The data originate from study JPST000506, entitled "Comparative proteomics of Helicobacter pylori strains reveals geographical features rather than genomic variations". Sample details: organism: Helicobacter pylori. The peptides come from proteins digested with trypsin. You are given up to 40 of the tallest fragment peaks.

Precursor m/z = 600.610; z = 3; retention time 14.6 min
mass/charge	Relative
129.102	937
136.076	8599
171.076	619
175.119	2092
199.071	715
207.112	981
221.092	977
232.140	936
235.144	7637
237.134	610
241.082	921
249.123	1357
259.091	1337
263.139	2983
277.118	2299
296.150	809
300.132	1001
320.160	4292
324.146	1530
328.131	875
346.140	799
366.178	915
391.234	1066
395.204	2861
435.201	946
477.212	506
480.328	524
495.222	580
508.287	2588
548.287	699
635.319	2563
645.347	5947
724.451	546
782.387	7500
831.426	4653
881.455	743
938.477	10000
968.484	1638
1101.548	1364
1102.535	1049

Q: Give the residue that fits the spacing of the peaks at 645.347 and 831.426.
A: The distance between the peaks is 186.079, which fits the residue mass of tryptophan (W), 186.079.

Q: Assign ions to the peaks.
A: 175.119 y1 +R | 232.140 y2 +G | 395.204 y3 +Y | 508.287 y4 +I | 645.347 y5 +H | 831.426 y6 +W | 968.484 y7 +H | 199.071 b2 +[Gln->pyro-Glu]-QS | 346.140 b3 +F | 328.131 b3-H2O | 171.076 a2 | 366.178 int. EVH | 495.222 int. EEVH | 136.076 imm Y

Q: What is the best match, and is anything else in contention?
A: [Gln->pyro-Glu]-QSFEEEVHWHIYGR [99%]
Apparently also in the isolation window: VYGVFSIMER/2 at m/z 600.81, with 263.139 b2 | 320.160 b3 | 435.201 y3 | 548.287 y4 | 635.319 y5 | 782.387 y6 | 881.455 y7 | 938.477 y8